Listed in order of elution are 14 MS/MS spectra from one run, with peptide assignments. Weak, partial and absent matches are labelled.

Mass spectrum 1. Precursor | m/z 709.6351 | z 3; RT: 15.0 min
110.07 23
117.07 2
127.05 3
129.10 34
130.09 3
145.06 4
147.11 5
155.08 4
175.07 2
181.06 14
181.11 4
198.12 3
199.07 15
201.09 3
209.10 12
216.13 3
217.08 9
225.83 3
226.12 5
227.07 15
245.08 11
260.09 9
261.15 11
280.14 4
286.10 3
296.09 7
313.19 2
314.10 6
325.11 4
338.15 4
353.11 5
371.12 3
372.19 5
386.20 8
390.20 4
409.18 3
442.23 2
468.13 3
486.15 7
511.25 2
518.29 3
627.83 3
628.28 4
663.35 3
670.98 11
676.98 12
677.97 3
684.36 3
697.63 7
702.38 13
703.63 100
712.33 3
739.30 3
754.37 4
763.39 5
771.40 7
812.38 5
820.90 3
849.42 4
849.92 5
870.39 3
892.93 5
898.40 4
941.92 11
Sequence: EDSGDAEAHAFKS(ph)PSKENK
Match probability: 0.98
Alternatives: none found
Mods: phosphorylation on S13
Formula: C85H132N25O37P
Monoisotopic mass: 2125.8954 Da
Matched intensity: 79%
Protein: Bromodomain-containing protein 7 (BRD7, Q9NPI1)
Ions assigned:
| m/z | ion |
|---|---|
| 110.07 | imm(H) |
| 117.07 | int. SG-CO |
| 127.05 | int. SG-H2O |
| 129.10 | y1-H2O |
| 130.09 | y1-NH3 |
| 145.06 | int. SG |
| 147.11 | y1 |
| 181.11 | int. AH-CO |
| 198.12 | int. SK-H2O |
| 201.09 | int. AE |
| 209.10 | int. AH |
| 216.13 | int. SK |
| 217.08 | a2 |
| 227.07 | b2-H2O |
| 245.08 | b2 |
| 260.09 | int. DSG |
| 261.15 | y2 |
| 280.14 | int. AHA |
| 313.19 | int. PSK |
| 314.10 | b3-H2O |
| 371.12 | b4-H2O |
| 372.19 | y3-H2O |
| 386.20 | y7-H3PO4²⁺ |
| 390.20 | y3 |
| 409.18 | int. AEAH |
| 442.23 | int. PSKE |
| 486.15 | b5-H2O |
| 518.29 | y4 |
| 627.83 | y11-H3PO4²⁺ |
| 628.28 | y17³⁺ |
| 663.35 | y12-H3PO4²⁺ |
| 676.98 | prec-H3PO4³⁺ |
| 684.36 | y6-H2O |
| 702.38 | y6 |
| 703.63 | prec-H2O³⁺ |
| 712.33 | y12²⁺ |
| 763.39 | y14-H3PO4²⁺ |
| 771.40 | y7-H3PO4 |
| 812.38 | y14²⁺ |
| 820.90 | y15-H3PO4²⁺ |
| 849.42 | y16-H3PO4²⁺ |
| 849.92 | y16-H3PO4²⁺ isotope |
| 892.93 | y17-H3PO4²⁺ |
| 898.40 | y16²⁺ |
| 941.92 | y17²⁺ |

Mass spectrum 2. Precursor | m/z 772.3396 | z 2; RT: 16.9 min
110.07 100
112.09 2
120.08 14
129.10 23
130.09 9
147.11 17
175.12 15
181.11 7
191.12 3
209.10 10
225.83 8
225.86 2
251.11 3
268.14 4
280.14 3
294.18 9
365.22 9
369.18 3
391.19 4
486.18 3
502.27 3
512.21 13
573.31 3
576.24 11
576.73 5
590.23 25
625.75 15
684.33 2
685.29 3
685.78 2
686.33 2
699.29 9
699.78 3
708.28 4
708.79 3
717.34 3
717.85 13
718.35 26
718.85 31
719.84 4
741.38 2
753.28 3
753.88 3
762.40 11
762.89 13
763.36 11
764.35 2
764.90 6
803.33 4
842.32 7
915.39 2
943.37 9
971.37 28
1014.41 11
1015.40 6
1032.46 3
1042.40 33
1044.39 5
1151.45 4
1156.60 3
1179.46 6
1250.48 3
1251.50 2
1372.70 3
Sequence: (pyro)-EREDSGDAEAHAFK
Match probability: 0.70
Alternatives: something else 0.30
Ions assigned:
| m/z | ion |
|---|---|
| 110.07 | imm(H) |
| 112.09 | imm(R-NH3) |
| 120.08 | imm(F) |
| 129.10 | y1-H2O |
| 130.09 | y1-NH3 |
| 147.11 | y1 |
| 181.11 | int. AH-CO |
| 209.10 | int. AH |
| 251.11 | b2-NH3 |
| 268.14 | b2 |
| 280.14 | int. AHA |
| 294.18 | y2 |
| 365.22 | y3 |
| 369.18 | a3 |
| 486.18 | b9²⁺ |
| 502.27 | y4 |
| 512.21 | b4 |
| 573.31 | y5 |
| 590.23 | b11²⁺ |
| 625.75 | b12²⁺ |
| 684.33 | y6-H2O |
| 699.29 | b13²⁺ |
| 753.28 | b7-H2O |
| 842.32 | b8 |
| 943.37 | a9 |
| 971.37 | b9 |
| 1014.41 | a10 |
| 1032.46 | y10 |
| 1042.40 | b10 |
| 1179.46 | b11 |
| 1250.48 | b12 |

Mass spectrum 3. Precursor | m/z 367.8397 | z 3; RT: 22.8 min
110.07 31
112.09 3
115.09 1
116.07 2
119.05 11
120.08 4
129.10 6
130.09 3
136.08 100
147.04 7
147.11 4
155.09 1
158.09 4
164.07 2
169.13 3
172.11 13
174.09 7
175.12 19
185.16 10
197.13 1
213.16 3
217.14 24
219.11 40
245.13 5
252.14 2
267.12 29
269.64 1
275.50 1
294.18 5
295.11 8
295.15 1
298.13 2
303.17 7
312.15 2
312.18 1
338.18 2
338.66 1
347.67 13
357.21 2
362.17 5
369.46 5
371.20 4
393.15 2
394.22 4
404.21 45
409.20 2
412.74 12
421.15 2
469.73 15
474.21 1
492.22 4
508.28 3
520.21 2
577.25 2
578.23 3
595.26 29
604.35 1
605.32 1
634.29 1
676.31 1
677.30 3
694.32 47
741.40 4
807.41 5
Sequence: YMIVD(-h2o)EGHR
Match probability: 0.60
Alternatives: YMIVDE(-h2o)GHR 0.25
The doubt is over which residue is modified.
Ions assigned for the first candidate:
| m/z | ion |
|---|---|
| 110.07 | imm(H) |
| 112.09 | imm(R-NH3) |
| 136.08 | imm(Y) |
| 158.09 | y1-NH3 |
| 175.12 | y1 |
| 185.16 | int. IV-CO |
| 213.16 | int. IV |
| 217.14 | int. MI-CO |
| 245.13 | int. MI |
| 267.12 | a2 |
| 295.11 | b2 |
| 295.15 | y2-NH3 |
| 298.13 | y5²⁺ |
| 312.18 | y2 |
| 338.66 | y6-H2O²⁺ |
| 347.67 | y6²⁺ |
| 362.17 | prec-NH3³⁺ |
| 404.21 | y7²⁺ |
| 421.15 | int. D(-h2o)EGH |
| 469.73 | y8²⁺ |
| 577.25 | y5-H2O |
| 578.23 | y5-NH3 |
| 595.26 | y5 |
| 676.31 | y6-H2O |
| 677.30 | y6-NH3 |
| 694.32 | y6 |
| 807.41 | y7 |

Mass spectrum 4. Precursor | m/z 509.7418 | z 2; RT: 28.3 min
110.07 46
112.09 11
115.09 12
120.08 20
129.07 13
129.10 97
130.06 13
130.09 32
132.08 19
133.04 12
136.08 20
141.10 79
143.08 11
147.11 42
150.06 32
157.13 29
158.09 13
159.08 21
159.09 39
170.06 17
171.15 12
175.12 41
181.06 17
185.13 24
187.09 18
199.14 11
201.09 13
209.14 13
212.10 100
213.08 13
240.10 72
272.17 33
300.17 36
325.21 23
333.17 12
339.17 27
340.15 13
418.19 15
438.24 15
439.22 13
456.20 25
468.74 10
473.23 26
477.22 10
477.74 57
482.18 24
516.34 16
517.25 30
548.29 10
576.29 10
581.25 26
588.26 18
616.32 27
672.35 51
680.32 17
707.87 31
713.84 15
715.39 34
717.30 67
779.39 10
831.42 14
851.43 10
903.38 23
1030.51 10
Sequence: QE(-h2o)VVVC(cam)M(ox)R
Match probability: 0.90
Alternatives: none found
Mods: dehydration on E2, carbamidomethylation on C6 and oxidation on M7
Formula: C41H71N13O13S2
Monoisotopic mass: 1017.4736 Da
Matched intensity: 32%
Protein: SWI/SNF-related matrix-associated actin-dependent regulator of chromatin subfamily A member 4 (SMARCA4, P51532)
Ions assigned:
| m/z | ion |
|---|---|
| 112.09 | imm(R-NH3) |
| 133.04 | imm(C(cam)) |
| 158.09 | y1-NH3 |
| 175.12 | y1 |
| 212.10 | a2 |
| 240.10 | b2 |
| 339.17 | b3 |
| 418.19 | y3-CH4SO |
| 438.24 | b4 |
| 477.74 | prec-CH4SO²⁺ |
| 482.18 | y3 |
| 517.25 | y4-CH4SO |
| 581.25 | y4 |
| 616.32 | y5-CH4SO |
| 680.32 | y5 |
| 715.39 | y6-CH4SO |
| 779.39 | y6 |

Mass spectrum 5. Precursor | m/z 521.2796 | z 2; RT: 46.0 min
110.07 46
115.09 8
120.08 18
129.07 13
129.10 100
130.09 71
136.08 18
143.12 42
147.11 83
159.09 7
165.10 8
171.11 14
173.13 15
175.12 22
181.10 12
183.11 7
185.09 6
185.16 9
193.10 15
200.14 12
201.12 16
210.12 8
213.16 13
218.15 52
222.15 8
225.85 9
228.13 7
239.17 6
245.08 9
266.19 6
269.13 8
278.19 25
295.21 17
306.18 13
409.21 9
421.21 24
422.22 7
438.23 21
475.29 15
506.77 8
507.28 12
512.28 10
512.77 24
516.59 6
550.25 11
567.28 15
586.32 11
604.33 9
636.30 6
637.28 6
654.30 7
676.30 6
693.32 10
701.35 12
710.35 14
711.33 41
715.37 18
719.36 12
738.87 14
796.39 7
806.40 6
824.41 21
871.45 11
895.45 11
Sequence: GLGLD(-h2o)ESGLAK
Match probability: 0.55
Alternatives: something else 0.45
Ions assigned:
| m/z | ion |
|---|---|
| 129.10 | y1-H2O |
| 130.09 | y1-NH3 |
| 143.12 | a2 |
| 147.11 | y1 |
| 171.11 | b2 |
| 200.14 | a3 |
| 201.12 | y2-NH3 |
| 210.12 | b3-H2O |
| 218.15 | y2 |
| 228.13 | b3 |
| 438.23 | b5 |
| 475.29 | y5 |
| 512.28 | prec-H2O²⁺ |
| 512.77 | prec-NH3²⁺ |
| 567.28 | b6 |
| 586.32 | y6-H2O |
| 604.33 | y6 |
| 636.30 | b7-H2O |
| 654.30 | b7 |
| 693.32 | b8-H2O |
| 701.35 | y7 |
| 711.33 | b8 |
| 806.40 | b9-H2O |
| 824.41 | b9 |
| 871.45 | y9 |
| 895.45 | b10 |

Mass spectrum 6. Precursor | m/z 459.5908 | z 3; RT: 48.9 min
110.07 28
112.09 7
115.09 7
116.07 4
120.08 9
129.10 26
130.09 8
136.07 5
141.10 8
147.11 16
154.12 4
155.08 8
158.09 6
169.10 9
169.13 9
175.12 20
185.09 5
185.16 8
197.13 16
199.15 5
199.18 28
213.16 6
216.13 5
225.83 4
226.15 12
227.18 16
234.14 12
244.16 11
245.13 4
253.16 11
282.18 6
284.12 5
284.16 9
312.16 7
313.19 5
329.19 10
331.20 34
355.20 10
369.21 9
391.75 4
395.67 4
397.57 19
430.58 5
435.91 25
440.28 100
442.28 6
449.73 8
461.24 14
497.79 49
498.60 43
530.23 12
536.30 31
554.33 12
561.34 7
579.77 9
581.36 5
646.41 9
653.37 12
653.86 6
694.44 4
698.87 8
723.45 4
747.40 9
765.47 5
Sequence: AD(-h2o)TLDPALLRPGR
Match probability: 0.50
Alternatives: ADT(-h2o)LDPALLRPGR 0.40
The doubt is over which residue is modified.
Protein: 26S proteasome regulatory subunit 6B (PSMC4, P43686)
Ions assigned for the first candidate:
| m/z | ion |
|---|---|
| 112.09 | imm(R-NH3) |
| 158.09 | y1-NH3 |
| 175.12 | y1 |
| 282.18 | int. PAL |
| 284.12 | int. DPA |
| 312.16 | y3-NH3 |
| 329.19 | y3 |
| 391.75 | y7²⁺ |
| 435.91 | y12³⁺ |
| 440.28 | y8²⁺ |
| 497.79 | y9²⁺ |
| 554.33 | y10²⁺ |
| 581.36 | y5-NH3 |
| 653.37 | y12²⁺ |
| 694.44 | y6-NH3 |
| 765.47 | y7-NH3 |

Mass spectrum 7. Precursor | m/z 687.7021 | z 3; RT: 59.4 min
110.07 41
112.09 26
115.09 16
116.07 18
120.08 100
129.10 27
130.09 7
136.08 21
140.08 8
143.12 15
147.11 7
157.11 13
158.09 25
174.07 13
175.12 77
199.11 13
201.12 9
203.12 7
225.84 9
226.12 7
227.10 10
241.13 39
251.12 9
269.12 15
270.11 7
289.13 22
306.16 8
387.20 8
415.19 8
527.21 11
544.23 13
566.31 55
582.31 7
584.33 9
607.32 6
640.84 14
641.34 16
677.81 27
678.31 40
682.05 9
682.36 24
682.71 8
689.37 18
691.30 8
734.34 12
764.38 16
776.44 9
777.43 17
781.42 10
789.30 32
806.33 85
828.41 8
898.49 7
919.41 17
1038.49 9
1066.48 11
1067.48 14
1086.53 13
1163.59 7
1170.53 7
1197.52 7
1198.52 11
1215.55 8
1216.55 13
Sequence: KELAQQVTPGDIVSTYGVR
Match probability: 0.55
Alternatives: something else 0.45
Ions assigned:
| m/z | ion |
|---|---|
| 112.09 | imm(R-NH3) |
| 136.08 | imm(Y) |
| 157.11 | y1-H2O |
| 158.09 | y1-NH3 |
| 175.12 | y1 |
| 582.31 | y11²⁺ |
| 640.84 | b12²⁺ |
| 641.34 | b12²⁺ isotope |
| 682.36 | y6 |
| 781.42 | y7 |
| 898.49 | b8 |

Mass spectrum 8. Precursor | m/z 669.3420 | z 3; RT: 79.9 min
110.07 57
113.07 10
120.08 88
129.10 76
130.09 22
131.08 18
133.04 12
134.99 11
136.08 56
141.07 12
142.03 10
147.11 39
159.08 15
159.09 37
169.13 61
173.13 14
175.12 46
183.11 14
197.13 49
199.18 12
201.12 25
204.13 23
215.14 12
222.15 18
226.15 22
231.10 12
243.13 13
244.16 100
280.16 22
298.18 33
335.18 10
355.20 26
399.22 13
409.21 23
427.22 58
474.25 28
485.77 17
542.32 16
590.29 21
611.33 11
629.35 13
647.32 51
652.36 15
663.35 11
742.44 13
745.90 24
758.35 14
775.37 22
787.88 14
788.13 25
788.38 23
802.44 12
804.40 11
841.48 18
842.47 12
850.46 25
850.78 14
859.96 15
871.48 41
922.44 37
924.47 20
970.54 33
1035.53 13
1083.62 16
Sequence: GTEDITSPH(cam)GIPLDLLDR
Match probability: 0.35
Alternatives: something else 0.65
Ions assigned:
| m/z | ion |
|---|---|
| 110.07 | imm(H) |
| 131.08 | a2 |
| 141.07 | b2-H2O |
| 159.08 | b2 |
| 175.12 | y1 |
| 663.35 | prec-H2O³⁺ |
| 745.90 | y13²⁺ |
| 802.44 | y14²⁺ |
| 841.48 | y7 |
| 859.96 | y15²⁺ |
| 924.47 | y16²⁺ |

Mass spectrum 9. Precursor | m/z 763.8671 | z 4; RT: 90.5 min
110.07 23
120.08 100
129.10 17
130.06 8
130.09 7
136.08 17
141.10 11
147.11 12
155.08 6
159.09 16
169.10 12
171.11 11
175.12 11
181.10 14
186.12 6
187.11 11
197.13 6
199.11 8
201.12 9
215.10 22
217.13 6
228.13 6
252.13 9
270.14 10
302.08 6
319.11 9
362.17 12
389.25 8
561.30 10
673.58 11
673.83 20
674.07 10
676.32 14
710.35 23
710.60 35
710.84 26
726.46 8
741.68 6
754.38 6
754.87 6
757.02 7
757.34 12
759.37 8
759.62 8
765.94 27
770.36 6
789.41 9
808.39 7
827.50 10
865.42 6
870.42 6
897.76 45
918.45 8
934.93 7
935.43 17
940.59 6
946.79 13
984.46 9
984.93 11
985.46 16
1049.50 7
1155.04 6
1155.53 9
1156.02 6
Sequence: VDFPTAIGMVVERDDGSTLMEIDGDK(cam)GK
Match probability: 0.40
Alternatives: something else 0.60
Ions assigned:
| m/z | ion |
|---|---|
| 120.08 | imm(F) |
| 129.10 | y1-H2O |
| 130.09 | y1-NH3 |
| 147.11 | y1 |
| 186.12 | y2-H2O |
| 187.11 | a2 |
| 215.10 | b2 |
| 252.13 | int. PTA-H2O |
| 270.14 | int. PTA |
| 362.17 | b3 |
| 389.25 | y3 |
| 561.30 | y5 |
| 673.58 | y25⁴⁺ |
| 673.83 | y25⁴⁺ isotope |
| 674.07 | y25⁴⁺ 2nd isotope |
| 676.32 | y6 |
| 759.37 | prec-H2O⁴⁺ |
| 759.62 | prec-NH3⁴⁺ |
| 770.36 | y21³⁺ |
| 789.41 | y7 |
| 865.42 | y24³⁺ |
| 897.76 | y25³⁺ |
| 918.45 | y8 |
| 946.79 | y26³⁺ |
| 1049.50 | y9 |
| 1155.04 | y21²⁺ |
| 1155.53 | y21²⁺ isotope |

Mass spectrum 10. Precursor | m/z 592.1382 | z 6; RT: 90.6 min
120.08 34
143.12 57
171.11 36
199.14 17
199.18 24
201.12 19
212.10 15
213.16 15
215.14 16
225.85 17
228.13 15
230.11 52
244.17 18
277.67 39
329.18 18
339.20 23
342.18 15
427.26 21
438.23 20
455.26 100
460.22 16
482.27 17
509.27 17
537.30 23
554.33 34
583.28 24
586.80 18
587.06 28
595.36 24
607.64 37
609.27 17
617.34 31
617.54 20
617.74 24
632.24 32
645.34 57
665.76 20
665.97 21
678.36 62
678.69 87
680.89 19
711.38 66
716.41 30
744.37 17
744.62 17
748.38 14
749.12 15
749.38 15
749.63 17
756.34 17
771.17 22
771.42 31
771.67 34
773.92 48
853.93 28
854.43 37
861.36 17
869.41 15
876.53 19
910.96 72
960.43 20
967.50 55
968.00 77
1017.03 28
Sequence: AVGNIVTGTDEQTQVVLNC(cam)DALSHFPALLTHPK selected as M+2
Match probability: 0.98
Alternatives: none found
Mods: carbamidomethylation on C19
Formula: C155H249N43O50S
Monoisotopic mass: 3544.7984 Da
Matched intensity: 67%
Protein: Importin subunit alpha-3 (KPNA4, O00629)
Ions assigned:
| m/z | ion |
|---|---|
| 120.08 | imm(F) |
| 143.12 | a2 |
| 171.11 | b2 |
| 199.14 | int. VV |
| 201.12 | int. VT |
| 212.10 | int. QT-H2O |
| 213.16 | int. IV |
| 215.14 | int. LT |
| 228.13 | b3 |
| 230.11 | int. QT |
| 244.17 | y2 |
| 329.18 | int. TQV |
| 342.18 | b4 |
| 427.26 | a5 |
| 438.23 | b5-NH3 |
| 455.26 | b5 |
| 482.27 | y4 |
| 537.30 | b6-NH3 |
| 554.33 | b6 |
| 595.36 | y5 |
| 607.64 | y16³⁺ |
| 645.34 | y17³⁺ |
| 678.36 | y18³⁺ |
| 678.69 | y18³⁺ isotope |
| 680.89 | y12²⁺ |
| 711.38 | y19³⁺ |
| 716.41 | y13²⁺ |
| 773.92 | y14²⁺ |
| 853.93 | y15²⁺ |
| 854.43 | y15²⁺ isotope |
| 876.53 | y8 |
| 910.96 | y16²⁺ |
| 967.50 | y17²⁺ |
| 968.00 | y17²⁺ isotope |
| 1017.03 | y18²⁺ |

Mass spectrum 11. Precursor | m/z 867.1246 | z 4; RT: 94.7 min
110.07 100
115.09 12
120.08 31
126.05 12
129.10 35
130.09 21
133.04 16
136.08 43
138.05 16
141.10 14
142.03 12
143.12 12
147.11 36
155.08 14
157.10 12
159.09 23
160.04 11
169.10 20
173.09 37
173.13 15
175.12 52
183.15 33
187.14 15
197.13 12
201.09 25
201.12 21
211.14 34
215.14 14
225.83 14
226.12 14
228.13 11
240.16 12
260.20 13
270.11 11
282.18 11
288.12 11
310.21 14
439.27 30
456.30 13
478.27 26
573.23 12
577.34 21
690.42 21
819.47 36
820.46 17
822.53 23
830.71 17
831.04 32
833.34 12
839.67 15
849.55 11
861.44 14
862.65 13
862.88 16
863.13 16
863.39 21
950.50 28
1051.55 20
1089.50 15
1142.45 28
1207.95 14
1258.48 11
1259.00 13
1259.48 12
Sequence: AESLIHC(cam)SQC(cam)EN(deam)SGHPSC(cam)LDMTMELVSMIK
Match probability: 0.65
Alternatives: AESLIHC(cam)SQ(deam)C(cam)ENSGHPSC(cam)LDMTMELVSMIK 0.10; something else 0.25
The doubt is over which residue is modified.
Ions assigned for the first candidate:
| m/z | ion |
|---|---|
| 110.07 | imm(H) |
| 129.10 | y1-H2O |
| 130.09 | y1-NH3 |
| 133.04 | imm(C(cam)) |
| 147.11 | y1 |
| 173.09 | a2 |
| 201.09 | b2 |
| 260.20 | y2 |
| 270.11 | b3-H2O |
| 288.12 | b3 |
| 478.27 | y4 |
| 577.34 | y5 |
| 690.42 | y6 |
| 819.47 | y7 |
| 950.50 | y8 |
| 1051.55 | y9 |
| 1142.45 | b20²⁺ |

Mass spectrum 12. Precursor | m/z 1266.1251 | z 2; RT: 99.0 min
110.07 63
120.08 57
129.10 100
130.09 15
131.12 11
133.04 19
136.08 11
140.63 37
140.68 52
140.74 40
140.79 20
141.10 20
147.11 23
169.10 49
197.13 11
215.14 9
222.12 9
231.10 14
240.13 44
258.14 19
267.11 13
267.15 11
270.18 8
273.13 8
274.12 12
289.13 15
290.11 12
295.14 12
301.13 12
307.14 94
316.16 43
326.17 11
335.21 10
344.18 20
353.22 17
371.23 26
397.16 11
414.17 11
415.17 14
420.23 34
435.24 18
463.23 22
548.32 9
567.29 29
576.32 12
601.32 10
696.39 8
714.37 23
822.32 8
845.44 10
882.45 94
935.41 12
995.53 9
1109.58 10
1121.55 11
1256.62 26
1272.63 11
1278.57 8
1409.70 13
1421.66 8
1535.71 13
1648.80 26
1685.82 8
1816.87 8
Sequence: EKLTELMFEHYNIPAFFLC(cam)K selected as M+1
Match probability: 0.99
Alternatives: none found
Mods: carbamidomethylation on C19
Formula: C119H176N26O31S2
Monoisotopic mass: 2529.2436 Da
Matched intensity: 82%
Protein: Actin-like protein 6A (ACTL6A, O96019)
Ions assigned:
| m/z | ion |
|---|---|
| 110.07 | imm(H) |
| 120.08 | imm(F) |
| 129.10 | y1-H2O |
| 130.09 | y1-NH3 |
| 133.04 | imm(C(cam)) |
| 136.08 | imm(Y) |
| 141.10 | int. PA-CO |
| 147.11 | y1 |
| 169.10 | int. PA |
| 197.13 | int. LT-H2O |
| 215.14 | int. LT |
| 231.10 | int. TE |
| 240.13 | b2-H2O |
| 258.14 | b2 |
| 267.11 | int. EH |
| 267.15 | int. FF-CO |
| 273.13 | int. HY-CO |
| 274.12 | int. LC(cam) |
| 289.13 | y2-H2O |
| 290.11 | y2-NH3 |
| 295.14 | int. FF |
| 301.13 | int. HY |
| 307.14 | y2 |
| 316.16 | int. PAF |
| 326.17 | int. LTE-H2O |
| 344.18 | int. LTE |
| 353.22 | b3-H2O |
| 371.23 | b3 |
| 414.17 | int. FEH |
| 415.17 | int. HYN |
| 420.23 | y3 |
| 463.23 | int. PAFF |
| 567.29 | y4 |
| 576.32 | int. PAFFL |
| 601.32 | b5 |
| 696.39 | b6-H2O |
| 714.37 | y5 |
| 845.44 | b7 |
| 882.45 | y7 |
| 995.53 | y8 |
| 1109.58 | y9 |
| 1121.55 | b9 |
| 1256.62 | prec-H2O²⁺ |
| 1272.63 | y10 |
| 1409.70 | y11 |
| 1421.66 | b11 |
| 1535.71 | b12 |
| 1648.80 | b13 |
| 1685.82 | y13 |
| 1816.87 | b15 |

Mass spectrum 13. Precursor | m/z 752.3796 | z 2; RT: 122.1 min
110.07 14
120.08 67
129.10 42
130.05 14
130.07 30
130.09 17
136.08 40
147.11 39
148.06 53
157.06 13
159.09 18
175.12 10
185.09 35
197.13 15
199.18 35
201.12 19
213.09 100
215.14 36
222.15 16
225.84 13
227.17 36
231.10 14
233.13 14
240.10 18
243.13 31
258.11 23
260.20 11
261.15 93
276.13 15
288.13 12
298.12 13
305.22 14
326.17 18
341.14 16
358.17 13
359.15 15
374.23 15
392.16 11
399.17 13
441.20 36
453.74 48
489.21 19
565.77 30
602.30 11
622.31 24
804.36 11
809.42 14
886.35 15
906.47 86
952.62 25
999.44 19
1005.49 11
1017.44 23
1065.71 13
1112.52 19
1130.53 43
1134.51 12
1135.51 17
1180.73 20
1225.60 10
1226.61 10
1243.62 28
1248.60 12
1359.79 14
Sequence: EWTEQETLLLLE
Match probability: 0.90
Alternatives: none found
Mods: none
Formula: C68H106N14O24
Monoisotopic mass: 1502.7504 Da
Matched intensity: 25%
Ions assigned:
| m/z | ion |
|---|---|
| 130.05 | y1-H2O |
| 148.06 | y1 |
| 159.09 | imm(W) |
| 243.13 | y2-H2O |
| 261.15 | y2 |
| 288.13 | a2 |
| 298.12 | b2-H2O |
| 374.23 | y3 |
| 399.17 | b3-H2O |
| 886.35 | b7-H2O |
| 999.44 | b8-H2O |
| 1112.52 | b9-H2O |
| 1130.53 | b9 |
| 1225.60 | b10-H2O |
| 1226.61 | b10-H2O isotope |
| 1243.62 | b10 |

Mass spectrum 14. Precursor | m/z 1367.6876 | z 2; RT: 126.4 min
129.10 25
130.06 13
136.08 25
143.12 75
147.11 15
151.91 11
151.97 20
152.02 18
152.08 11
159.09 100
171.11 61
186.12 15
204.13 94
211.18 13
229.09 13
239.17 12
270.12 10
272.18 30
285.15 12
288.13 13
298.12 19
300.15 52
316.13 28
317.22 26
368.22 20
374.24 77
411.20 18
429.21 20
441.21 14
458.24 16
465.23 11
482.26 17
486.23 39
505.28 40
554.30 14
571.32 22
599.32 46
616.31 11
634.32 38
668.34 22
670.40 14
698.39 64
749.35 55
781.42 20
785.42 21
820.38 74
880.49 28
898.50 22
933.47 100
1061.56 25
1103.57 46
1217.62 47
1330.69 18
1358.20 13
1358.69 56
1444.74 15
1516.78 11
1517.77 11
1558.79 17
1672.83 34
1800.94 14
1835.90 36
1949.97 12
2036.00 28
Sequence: GLEWLVSLYNNNLNGILADEMGLGK selected as M+1
Match probability: 0.99
Alternatives: none found
Mods: none
Formula: C122H193N31O38S
Monoisotopic mass: 2732.3844 Da
Matched intensity: 85%
Protein: SWI/SNF-related matrix-associated actin-dependent regulator of chromatin subfamily A member 4 (SMARCA4, P51532)
Ions assigned:
| m/z | ion |
|---|---|
| 129.10 | y1-H2O |
| 136.08 | imm(Y) |
| 143.12 | a2 |
| 147.11 | y1 |
| 159.09 | imm(W) |
| 171.11 | b2 |
| 186.12 | y2-H2O |
| 204.13 | y2 |
| 229.09 | int. NN |
| 285.15 | int. LNG |
| 288.13 | int. EW-CO |
| 298.12 | int. EW-H2O |
| 300.15 | b3 |
| 316.13 | int. EW |
| 317.22 | y3 |
| 374.24 | y4 |
| 411.20 | int. LEW-H2O |
| 429.21 | int. LEW |
| 458.24 | a4 |
| 486.23 | b4 |
| 505.28 | y5 |
| 571.32 | a5 |
| 599.32 | b5 |
| 616.31 | y6-H2O |
| 634.32 | y6 |
| 698.39 | b6 |
| 749.35 | y7 |
| 785.42 | b7 |
| 820.38 | y8 |
| 880.49 | b8-H2O |
| 898.50 | b8 |
| 933.47 | y9 |
| 1061.56 | b9 |
| 1103.57 | y11 |
| 1217.62 | y12 |
| 1330.69 | y13 |
| 1358.20 | prec-H2O²⁺ |
| 1358.69 | prec-NH3²⁺ |
| 1444.74 | y14 |
| 1516.78 | b13 |
| 1517.77 | b13 isotope |
| 1558.79 | y15 |
| 1672.83 | y16 |
| 1800.94 | b16 |
| 1835.90 | y17 |
| 2036.00 | y19 |

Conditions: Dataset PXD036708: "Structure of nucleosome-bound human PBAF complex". The sample derives from Homo sapiens. The sample: strain: Expi293F; material: purified recombinant PBAF complex bound to acetylated nucleosome; treatment: DSS cross-linking with ADP-BeF3. Digestion was done with trypsin. The peptide ions were fragmented by HCD; the mass spectrometer was Q Exactive.